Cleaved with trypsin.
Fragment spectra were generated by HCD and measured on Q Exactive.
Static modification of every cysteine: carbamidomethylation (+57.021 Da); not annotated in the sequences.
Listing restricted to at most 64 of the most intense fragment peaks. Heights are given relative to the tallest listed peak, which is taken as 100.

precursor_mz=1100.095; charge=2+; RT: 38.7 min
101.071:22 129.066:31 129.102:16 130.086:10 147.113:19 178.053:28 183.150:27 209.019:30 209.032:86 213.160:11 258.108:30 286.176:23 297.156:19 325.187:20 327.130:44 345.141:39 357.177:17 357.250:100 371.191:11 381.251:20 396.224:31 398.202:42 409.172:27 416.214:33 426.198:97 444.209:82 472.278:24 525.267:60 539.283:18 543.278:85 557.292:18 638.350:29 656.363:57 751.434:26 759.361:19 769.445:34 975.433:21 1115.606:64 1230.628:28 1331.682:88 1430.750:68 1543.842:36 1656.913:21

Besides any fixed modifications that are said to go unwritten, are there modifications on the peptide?
No, nothing to report.

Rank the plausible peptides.
GAESVVILVTDGASNSKVDPIK (prob. 0.99)

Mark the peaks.
101.071 = a2, 129.066 = b2, 129.102 = y1-H2O, 130.086 = y1-NH3, 147.113 = y1, 213.160 = VI internal, 258.108 = b3, 286.176 = SVV internal, 327.130 = b4-H2O, 345.141 = b4, 357.250 = y3, 416.214 = a5, 426.198 = b5-H2O, 444.209 = b5, 472.278 = y4, 525.267 = b6-H2O, 543.278 = b6, 638.350 = b7-H2O, 656.363 = b7, 751.434 = b8-H2O, 769.445 = b8, 1115.606 = y11, 1230.628 = y12, 1331.682 = y13, 1430.750 = y14, 1543.842 = y15, 1656.913 = y16